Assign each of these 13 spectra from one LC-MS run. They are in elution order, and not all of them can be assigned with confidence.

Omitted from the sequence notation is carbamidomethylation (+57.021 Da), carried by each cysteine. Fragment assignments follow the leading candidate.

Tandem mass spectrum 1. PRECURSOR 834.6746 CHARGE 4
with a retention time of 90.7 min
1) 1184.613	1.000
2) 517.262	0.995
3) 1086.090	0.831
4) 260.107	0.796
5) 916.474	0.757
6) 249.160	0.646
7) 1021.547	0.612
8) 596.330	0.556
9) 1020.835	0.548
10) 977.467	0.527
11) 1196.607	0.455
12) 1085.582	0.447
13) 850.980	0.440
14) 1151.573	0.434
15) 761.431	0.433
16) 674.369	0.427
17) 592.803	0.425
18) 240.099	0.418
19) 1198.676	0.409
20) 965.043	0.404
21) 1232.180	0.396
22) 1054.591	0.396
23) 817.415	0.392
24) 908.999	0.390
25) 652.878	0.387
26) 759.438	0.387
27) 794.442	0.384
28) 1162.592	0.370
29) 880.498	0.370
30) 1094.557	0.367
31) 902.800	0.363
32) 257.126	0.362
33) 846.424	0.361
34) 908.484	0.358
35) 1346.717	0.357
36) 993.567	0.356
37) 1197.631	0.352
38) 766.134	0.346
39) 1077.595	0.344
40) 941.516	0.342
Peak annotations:
260.107,b2
674.369,y5
794.442,y13++
850.980,y14++
902.800,y22+++
908.484,y15++
965.043,y16++
1077.595,y18-NH3++
1086.090,y18++
Sequence: MQQQLDEYQELLDIKLALDMEIHAYRK at M+1 [highly likely, 90%]
Matched intensity: 23%
Source protein: Prelamin-A/C (LMNA, P02545)
Neutral mass: 3334.669 Da (M+1 peak)
Order taken from the database: M1-Q2, Q3-L5, D6-Q9, E10-L11, K15-I22, H23-K27

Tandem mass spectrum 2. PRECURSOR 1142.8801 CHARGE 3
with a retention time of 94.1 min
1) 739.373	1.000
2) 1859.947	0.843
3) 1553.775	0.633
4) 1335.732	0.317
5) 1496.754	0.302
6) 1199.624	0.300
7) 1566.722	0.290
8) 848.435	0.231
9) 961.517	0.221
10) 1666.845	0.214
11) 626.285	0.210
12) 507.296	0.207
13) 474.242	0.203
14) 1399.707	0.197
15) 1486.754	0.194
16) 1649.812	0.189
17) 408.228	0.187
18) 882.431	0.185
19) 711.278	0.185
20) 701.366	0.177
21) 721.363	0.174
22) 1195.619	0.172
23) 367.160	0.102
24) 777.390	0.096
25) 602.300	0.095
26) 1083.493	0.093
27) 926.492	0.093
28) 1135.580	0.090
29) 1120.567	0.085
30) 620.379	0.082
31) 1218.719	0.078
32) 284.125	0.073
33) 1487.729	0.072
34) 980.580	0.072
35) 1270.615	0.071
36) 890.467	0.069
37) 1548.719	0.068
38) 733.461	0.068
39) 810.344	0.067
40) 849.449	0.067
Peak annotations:
284.125,int(PEG)
408.228,int(FLF)
474.242,y4
507.296,int(FLFV)
602.300,y5
626.285,b6
701.366,y6
721.363,b7-H2O
739.373,b7
848.435,y7
961.517,y8
1083.493,b10
1195.619,y10
1399.707,y12
1486.754,y13
1548.719,b15-H2O
1566.722,b15
1649.812,y14
1859.947,y16
Sequence: HSQTTAIPSCPEGTVPLYSGFSFLFVQGNQR at M+1 [highly likely, 90%]
Matched intensity: 60%
Source protein: Collagen alpha-3(IV) chain (COL4A3, Q01955)
Neutral mass: 3425.618 Da (M+1 peak)
Order taken from the database: H1-A6, P8-C10, P11-V15, P16-L17, G20-F21, S22-F23, G28-R31

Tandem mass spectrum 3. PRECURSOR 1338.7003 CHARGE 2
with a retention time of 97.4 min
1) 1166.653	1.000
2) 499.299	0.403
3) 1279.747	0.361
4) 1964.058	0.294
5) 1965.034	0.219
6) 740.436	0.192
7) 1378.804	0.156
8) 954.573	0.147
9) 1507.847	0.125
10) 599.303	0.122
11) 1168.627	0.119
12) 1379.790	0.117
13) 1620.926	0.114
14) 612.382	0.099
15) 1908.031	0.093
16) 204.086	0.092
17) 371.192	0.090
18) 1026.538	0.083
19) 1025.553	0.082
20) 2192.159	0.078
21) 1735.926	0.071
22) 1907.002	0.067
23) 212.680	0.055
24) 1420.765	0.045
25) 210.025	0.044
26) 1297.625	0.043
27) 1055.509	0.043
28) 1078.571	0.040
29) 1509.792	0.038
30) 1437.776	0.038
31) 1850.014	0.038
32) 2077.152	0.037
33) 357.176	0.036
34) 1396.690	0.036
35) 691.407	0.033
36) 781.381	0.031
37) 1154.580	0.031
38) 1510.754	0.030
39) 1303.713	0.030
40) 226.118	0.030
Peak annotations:
357.176,int(QLD)
371.192,b3
499.299,y4
599.303,b5
612.382,y5
740.436,y7
954.573,y9
1055.509,b10
1166.653,y11
1279.747,y12
1297.625,b12
1378.804,y13
1396.690,b13
1507.847,y14
1509.792,b14
1620.926,y15
1735.926,y16
1850.014,y17
1907.002,y18
1964.058,y19
2077.152,y20
2192.159,y21
Sequence: LEQLDLGGNDLEVLPDTLGALPNLR at M+1 [highly likely, 90%]
Matched intensity: 75%
Source protein: Protein scribble homolog (SCRIB, Q14160)
Neutral mass: 2675.386 Da (M+1 peak)
Order taken from the database: L1-Q3, P15-D16, T17-L18, G19-A20, P22-R25

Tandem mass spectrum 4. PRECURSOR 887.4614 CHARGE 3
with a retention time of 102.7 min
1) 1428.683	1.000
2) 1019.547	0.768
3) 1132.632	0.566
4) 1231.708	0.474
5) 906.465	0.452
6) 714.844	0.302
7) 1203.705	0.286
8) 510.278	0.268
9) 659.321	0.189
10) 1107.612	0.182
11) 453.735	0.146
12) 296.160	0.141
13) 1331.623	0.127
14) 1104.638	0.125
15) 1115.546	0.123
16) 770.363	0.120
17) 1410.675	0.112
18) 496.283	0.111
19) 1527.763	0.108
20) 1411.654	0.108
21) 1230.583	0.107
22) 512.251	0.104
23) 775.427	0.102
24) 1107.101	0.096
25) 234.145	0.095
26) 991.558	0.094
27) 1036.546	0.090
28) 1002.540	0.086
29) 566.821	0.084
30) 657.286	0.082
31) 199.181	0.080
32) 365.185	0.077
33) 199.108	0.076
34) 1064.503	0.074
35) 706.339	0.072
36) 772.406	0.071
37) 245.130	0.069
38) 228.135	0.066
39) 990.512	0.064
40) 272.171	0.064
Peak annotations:
199.108,int(PT)
228.135,int(NI)
234.145,y2
245.130,int(PF)
365.185,y3
453.735,b7++
510.278,b8++
512.251,y4
566.821,b9++
657.286,int(PTDTQN)
659.321,y5
714.844,y12++
772.406,y6
775.427,b6
906.465,b7
990.512,y17-H2O++
991.558,a8
1019.547,b8
1104.638,a9
1115.546,y9
1132.632,b9
1203.705,a10
1230.583,y10
1231.708,b10
1331.623,y11
1410.675,y12-H2O
1411.654,y12-NH3
1428.683,y12
1527.763,y13
Sequence: FNRPFLMIIVPTDTQNIFFMSK at M+1 [highly likely, 90%]
Matched intensity: 85%
Source protein: Alpha-1-antichymotrypsin (SERPINA3, P01011)
Neutral mass: 2659.362 Da (M+1 peak)
Order taken from the database: F1-L6, T14-N16, S21-K22

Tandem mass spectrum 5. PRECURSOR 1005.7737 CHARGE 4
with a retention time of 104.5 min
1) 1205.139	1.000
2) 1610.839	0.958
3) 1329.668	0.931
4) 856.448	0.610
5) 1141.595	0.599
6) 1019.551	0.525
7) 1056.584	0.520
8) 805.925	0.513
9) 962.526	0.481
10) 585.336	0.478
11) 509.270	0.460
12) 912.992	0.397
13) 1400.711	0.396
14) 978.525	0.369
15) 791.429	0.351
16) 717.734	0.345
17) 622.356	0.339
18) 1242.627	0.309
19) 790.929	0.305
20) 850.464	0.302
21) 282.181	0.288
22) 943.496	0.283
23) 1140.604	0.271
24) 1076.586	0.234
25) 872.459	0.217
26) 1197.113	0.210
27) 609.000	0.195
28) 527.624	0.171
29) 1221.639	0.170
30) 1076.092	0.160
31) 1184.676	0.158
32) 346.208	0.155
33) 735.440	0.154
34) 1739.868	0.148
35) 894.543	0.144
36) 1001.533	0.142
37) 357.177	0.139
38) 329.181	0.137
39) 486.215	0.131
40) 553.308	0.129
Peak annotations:
282.181,int(IPA)
329.181,y3-NH3
346.208,y3
357.177,int(NLE)
486.215,int(NLEE)
509.270,y4
527.624,b15+++
553.308,b5
609.000,b17+++
622.356,y5
717.734,b20+++
735.440,y6
790.929,b15++
791.429,b15++ isotope
805.925,y14++
850.464,y7
856.448,b16++
872.459,b8
912.992,b17++
943.496,b9
962.526,b18++
978.525,y8
1019.551,b19++
1056.584,b10
1076.092,b20++
1076.586,b20++ isotope
1140.604,b21++
1141.595,y9
1184.676,b11
1205.139,b22++
1242.627,y10
1329.668,y11
1400.711,y12
1610.839,y14
1739.868,y15
Sequence: RIPADTFAALKNPNAMLVNLEEPLASTYQDILYQAK at M+1 [highly likely, 90%]
Matched intensity: 92%
Source protein: Ras GTPase-activating-like protein IQGAP1 (IQGAP1, P46940)
Neutral mass: 4019.066 Da (M+1 peak)
Order taken from the database: R1-D5, T6-A8, N12-A15, P23-L24, Q34-K36

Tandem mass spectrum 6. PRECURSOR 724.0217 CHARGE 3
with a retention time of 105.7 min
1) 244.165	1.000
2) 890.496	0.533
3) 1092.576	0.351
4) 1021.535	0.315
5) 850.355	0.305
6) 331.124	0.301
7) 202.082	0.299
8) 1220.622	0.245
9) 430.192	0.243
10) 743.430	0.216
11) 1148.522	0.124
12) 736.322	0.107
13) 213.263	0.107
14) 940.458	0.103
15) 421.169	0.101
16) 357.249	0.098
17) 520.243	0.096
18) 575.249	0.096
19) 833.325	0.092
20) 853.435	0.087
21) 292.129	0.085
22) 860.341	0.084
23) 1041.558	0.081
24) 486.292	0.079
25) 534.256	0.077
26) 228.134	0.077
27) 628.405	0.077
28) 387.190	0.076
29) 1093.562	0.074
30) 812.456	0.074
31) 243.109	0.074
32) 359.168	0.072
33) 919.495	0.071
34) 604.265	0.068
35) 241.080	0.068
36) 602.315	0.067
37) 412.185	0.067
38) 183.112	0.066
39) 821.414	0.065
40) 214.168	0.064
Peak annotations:
202.082,b2
228.134,int(VQ)
244.165,y2
292.129,int(YQ)
331.124,b3
357.249,y3
412.185,b4-H2O
421.169,int(YQE)
430.192,b4
520.243,int(EVYQ)
575.249,b5-H2O
628.405,y6
743.430,y7
833.325,b7-NH3
850.355,b7
890.496,y8
1021.535,y9
1092.576,y10
1148.522,b10
1220.622,y11
Sequence: NSEVYQEVQAMFDTLGIPK at M+1 [highly likely, 90%]
Matched intensity: 75%
Source protein: Protein FAM98B (FAM98B, Q52LJ0)
Neutral mass: 2169.043 Da (M+1 peak)
Order taken from the database: N1-S2, Y5-E7, T14-G16, P18-K19

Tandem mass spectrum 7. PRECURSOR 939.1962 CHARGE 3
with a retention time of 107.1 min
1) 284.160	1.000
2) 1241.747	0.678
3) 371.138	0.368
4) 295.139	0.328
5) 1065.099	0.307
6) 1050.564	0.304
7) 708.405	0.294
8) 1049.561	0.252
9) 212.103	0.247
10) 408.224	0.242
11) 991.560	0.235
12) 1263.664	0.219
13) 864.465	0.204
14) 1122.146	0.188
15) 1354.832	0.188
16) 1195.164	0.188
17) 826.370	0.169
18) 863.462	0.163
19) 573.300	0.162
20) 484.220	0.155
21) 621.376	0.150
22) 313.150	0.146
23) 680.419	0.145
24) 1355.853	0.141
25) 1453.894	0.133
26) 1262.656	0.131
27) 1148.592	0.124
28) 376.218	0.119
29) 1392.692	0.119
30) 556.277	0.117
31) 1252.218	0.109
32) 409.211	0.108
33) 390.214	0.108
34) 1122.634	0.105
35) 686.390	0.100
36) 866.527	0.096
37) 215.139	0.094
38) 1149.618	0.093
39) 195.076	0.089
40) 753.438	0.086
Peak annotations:
195.076,b2-NH3
212.103,b2
215.139,int(TL)
295.139,b3-H2O
313.150,b3
376.218,y3
408.224,b4-H2O
409.211,b4-NH3
556.277,b5-NH3
573.300,b5
621.376,y11++
686.390,b6
991.560,y18++
1065.099,y19++
1195.164,y21++
1241.747,y11
1354.832,y12
1453.894,y13
Sequence: NPTLFIFAENDVVIPLKDVSLLTQK at M+1 [highly likely, 90%]
Matched intensity: 44%
Source protein: Carboxymethylenebutenolidase homolog (CMBL, Q96DG6)
Neutral mass: 2814.567 Da (M+1 peak)
Order taken from the database: N1-P2, A8-V12, P15-L22, T23-K25

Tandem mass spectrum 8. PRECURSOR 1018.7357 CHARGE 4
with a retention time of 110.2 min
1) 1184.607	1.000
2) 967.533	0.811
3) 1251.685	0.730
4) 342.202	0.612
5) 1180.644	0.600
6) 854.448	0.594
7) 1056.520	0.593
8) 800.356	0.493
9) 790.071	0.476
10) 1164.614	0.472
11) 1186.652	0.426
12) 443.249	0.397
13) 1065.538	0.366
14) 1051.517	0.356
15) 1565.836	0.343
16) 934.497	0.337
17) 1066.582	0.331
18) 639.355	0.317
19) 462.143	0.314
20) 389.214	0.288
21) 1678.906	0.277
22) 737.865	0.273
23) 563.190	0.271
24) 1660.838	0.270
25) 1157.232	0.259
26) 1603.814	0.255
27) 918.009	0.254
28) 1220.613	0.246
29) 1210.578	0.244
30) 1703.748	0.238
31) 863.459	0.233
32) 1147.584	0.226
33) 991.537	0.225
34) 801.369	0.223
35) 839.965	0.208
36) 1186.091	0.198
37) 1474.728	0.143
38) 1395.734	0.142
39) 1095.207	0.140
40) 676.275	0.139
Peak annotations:
342.202,b3
389.214,y3
443.249,b4
462.143,int(CWD)
563.190,int(TCWD)
639.355,y5
790.071,y21+++
839.965,y15++
854.448,y7
918.009,y17++
967.533,y8
991.537,y18++
1056.520,y28+++
1180.644,y10
1184.607,y21++
1251.685,y11
1565.836,y14
1678.906,y15
1703.748,b14
Sequence: DLLTCWDPEENKMAPCEFGVLNSLANVLSQHLNQK at M+1 [more likely than not, 65%]; or DLLTCWDPEEN(deam)KMAPCEFGVLNSLANVLSQHLNQK [less likely, 25%]
A deamidated peptide is hard to tell from a heavier isotope of the unmodified one.
Source protein: HLA class II histocompatibility antigen, DM beta chain (HLA-DMB, P28068)
Neutral mass: 4070.914 Da (M+1 peak)

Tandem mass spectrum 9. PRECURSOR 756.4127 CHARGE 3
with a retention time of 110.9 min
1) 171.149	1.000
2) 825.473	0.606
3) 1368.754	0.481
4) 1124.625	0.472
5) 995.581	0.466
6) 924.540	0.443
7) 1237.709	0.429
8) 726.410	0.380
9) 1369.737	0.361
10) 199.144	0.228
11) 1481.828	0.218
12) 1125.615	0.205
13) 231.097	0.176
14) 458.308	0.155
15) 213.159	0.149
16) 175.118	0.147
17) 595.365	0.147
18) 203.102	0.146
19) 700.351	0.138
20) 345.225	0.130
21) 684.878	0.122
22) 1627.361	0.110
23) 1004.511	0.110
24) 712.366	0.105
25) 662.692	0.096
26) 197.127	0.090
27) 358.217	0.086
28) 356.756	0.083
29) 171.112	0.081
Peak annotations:
171.112,int(AV)
171.149,a2
175.118,y1
199.144,b2
203.102,int(TE-CO)
231.097,int(TE)
345.225,y3
358.217,int(LLM)
458.308,y4
595.365,y5
684.878,y12++
726.410,y6
825.473,y7
924.540,y8
995.581,y9
1124.625,y10
1237.709,y11
1368.754,y12
1481.828,y13
Sequence: VVTEDQLLMLEAVVMHLGIR at M+1 [highly likely, 90%]
Matched intensity: 80%
Source protein: Protein THEMIS2 (THEMIS2, Q5TEJ8)
Neutral mass: 2266.216 Da (M+1 peak)
Order taken from the database: T3-L7, G18-I19

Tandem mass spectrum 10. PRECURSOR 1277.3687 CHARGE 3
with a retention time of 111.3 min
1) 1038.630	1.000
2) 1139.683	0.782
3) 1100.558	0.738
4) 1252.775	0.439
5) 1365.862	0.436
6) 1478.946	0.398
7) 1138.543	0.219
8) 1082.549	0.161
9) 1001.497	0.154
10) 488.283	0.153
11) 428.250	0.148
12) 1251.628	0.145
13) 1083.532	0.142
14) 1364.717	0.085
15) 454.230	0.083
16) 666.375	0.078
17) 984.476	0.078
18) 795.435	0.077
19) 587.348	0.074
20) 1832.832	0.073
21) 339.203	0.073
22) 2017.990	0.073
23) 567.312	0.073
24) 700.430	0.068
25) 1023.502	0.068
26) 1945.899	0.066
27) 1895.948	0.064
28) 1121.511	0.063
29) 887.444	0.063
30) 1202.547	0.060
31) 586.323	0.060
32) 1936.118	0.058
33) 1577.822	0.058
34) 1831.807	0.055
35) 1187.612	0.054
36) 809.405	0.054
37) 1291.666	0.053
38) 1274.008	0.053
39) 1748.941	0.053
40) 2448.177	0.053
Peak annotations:
339.203,int(PQI)
454.230,int(PVEQ)
488.283,y4
567.312,int(PVEQI)
586.323,b7
587.348,y5
700.430,y6
887.444,b10
984.476,b11-NH3
1001.497,b11
1038.630,y9
1082.549,b12-H2O
1083.532,b12-NH3
1100.558,b12
1139.683,y10
1252.775,y11
1365.862,y12
1478.946,y13
1748.941,b18-NH3
Sequence: VTGISGATAENVPVEQIVENNDIIILTPQILVNNLK at M+1 [more likely than not, 65%]; or VTGISGATAENVPVEQIVEN(deam)NDIIILTPQILVNNLK [less likely, 10%]; or VTGISGATAENVPVEQIVENN(deam)DIIILTPQILVNNLK [less likely, 10%]
Source protein: Antiviral innate immune response receptor RIG-I (RIGI, O95786)
Neutral mass: 3829.084 Da (M+1 peak)

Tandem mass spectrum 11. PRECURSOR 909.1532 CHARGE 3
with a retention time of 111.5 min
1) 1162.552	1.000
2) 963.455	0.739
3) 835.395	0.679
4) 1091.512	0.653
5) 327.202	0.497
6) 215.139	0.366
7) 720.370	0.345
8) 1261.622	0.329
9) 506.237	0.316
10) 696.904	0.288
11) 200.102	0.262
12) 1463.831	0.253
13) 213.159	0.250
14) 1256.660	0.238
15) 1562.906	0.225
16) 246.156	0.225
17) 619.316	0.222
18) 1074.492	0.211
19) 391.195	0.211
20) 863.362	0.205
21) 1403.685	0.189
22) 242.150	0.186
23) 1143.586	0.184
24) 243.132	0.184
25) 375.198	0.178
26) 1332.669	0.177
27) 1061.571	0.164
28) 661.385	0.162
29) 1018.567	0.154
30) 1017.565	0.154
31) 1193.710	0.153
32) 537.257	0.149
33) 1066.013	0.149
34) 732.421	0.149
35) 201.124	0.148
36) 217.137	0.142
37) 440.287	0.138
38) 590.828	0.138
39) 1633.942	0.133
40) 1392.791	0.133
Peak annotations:
200.102,int(QA)
213.159,b2
215.139,int(TL)
242.150,int(LQ)
246.156,y2
327.202,b3
375.198,y3
391.195,int(NLY)
440.287,b4
506.237,y4
537.257,y9-H2O++
619.316,y5
661.385,b12++
696.904,b13++
720.370,y6
732.421,b14++
835.395,y7
963.455,y8
1074.492,y9-NH3
1091.512,y9
1162.552,y10
1193.710,b11
1256.660,y23++
1261.622,y11
1332.669,y12
1392.791,b13
1403.685,y13
1463.831,b14
1562.906,b15
1633.942,b16
Sequence: LVNLYGLLHGLQAAVAQQDTLMEAR at M+1 [highly likely, 90%]
Matched intensity: 85%
Source protein: Rho guanine nucleotide exchange factor 2 (ARHGEF2, Q92974)
Neutral mass: 2724.438 Da (M+1 peak)
Order taken from the database: L1-V2, Y5-L11, A24-R25

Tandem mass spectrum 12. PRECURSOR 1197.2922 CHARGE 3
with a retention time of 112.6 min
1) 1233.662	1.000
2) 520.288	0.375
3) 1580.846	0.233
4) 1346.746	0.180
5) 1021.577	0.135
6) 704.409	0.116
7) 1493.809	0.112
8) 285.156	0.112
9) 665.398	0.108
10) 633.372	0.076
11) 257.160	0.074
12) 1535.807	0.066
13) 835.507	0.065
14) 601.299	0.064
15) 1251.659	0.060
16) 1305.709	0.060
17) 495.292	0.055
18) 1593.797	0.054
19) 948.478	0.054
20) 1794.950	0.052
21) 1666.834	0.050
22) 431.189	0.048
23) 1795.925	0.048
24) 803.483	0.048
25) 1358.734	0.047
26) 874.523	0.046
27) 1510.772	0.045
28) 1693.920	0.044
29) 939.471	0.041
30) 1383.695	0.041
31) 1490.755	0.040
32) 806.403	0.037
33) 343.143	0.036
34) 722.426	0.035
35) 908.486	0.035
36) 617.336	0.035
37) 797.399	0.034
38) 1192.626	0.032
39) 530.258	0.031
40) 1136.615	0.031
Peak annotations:
257.160,a4
285.156,b4
431.189,int(PDFA)
495.292,b6
520.288,y4
530.258,int(PDFAV)
601.299,int(PDFAVA)
617.336,y11++
633.372,y5
665.398,b8
704.409,y6
722.426,b9
803.483,y7
835.507,b10
874.523,y8
1021.577,y9
1136.615,y10
1192.626,b14
1233.662,y11
1305.709,b15
1346.746,y12
1493.809,y13
1510.772,y28-NH3++
1535.807,b17
1580.846,y14
1666.834,b18
1693.920,y15
1794.950,y16
Sequence: GGAVPIGIGIGNADITEMQTISFIPDFAVAIPTFR at M+1 [highly likely, 85%]
Matched intensity: 86%
Source protein: Collagen alpha-3(VI) chain (COL6A3, P12111)
Neutral mass: 3588.855 Da (M+1 peak)
Order taken from the database: G1-V4, P5-I6, G7-I8, G11-D14, T16-E17, P32-R35

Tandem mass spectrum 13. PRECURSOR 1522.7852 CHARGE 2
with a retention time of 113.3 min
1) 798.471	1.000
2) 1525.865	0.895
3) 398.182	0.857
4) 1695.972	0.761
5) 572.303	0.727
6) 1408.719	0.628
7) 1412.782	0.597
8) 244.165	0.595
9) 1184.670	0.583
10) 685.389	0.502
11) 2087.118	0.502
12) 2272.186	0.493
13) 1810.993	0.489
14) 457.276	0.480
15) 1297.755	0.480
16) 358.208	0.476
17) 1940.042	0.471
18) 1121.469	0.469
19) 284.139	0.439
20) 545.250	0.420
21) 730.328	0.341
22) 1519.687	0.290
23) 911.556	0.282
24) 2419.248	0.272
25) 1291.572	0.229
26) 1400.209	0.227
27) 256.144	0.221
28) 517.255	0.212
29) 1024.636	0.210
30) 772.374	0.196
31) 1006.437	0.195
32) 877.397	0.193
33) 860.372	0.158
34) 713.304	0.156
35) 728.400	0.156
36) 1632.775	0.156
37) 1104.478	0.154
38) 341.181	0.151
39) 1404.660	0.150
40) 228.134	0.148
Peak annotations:
228.134,b2
244.165,y2
256.144,int(PW-CO)
284.139,int(PW)
341.181,y3-NH3
358.208,y3
398.182,int(PWN)
457.276,y4
545.250,int(PWNF)
572.303,y5
685.389,y6
730.328,int(PWNFGQ)
772.374,b6
798.471,y7
911.556,y8
1024.636,y9
1184.670,y10
1297.755,y11
1400.209,y24-NH3++
1408.719,y24++
1412.782,y12
1525.865,y13
1695.972,y15
1810.993,y16
1940.042,y17
2087.118,y18
2272.186,y20
2419.248,y21
Sequence: NIPWNFGQFEDGILDICLILLDVNPK at M+1 [highly likely, 90%]
Matched intensity: 84%
Source protein: Protein-glutamine gamma-glutamyltransferase 2 (TGM2, P21980)
Neutral mass: 3043.556 Da (M+1 peak)
Order taken from the database: N1-I2, P3-N5, G7-Q8, G12-I13, P25-K26

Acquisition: In terms of species, the sample is from Homo sapiens. Sample conditions: material: lung tissue; clinical group: lung adenocarcinoma tumor; method: nanoLC-MS/MS, Q Exactive Plus, data-dependent, label-free. The sample was digested using trypsin. Fragmentation = HCD.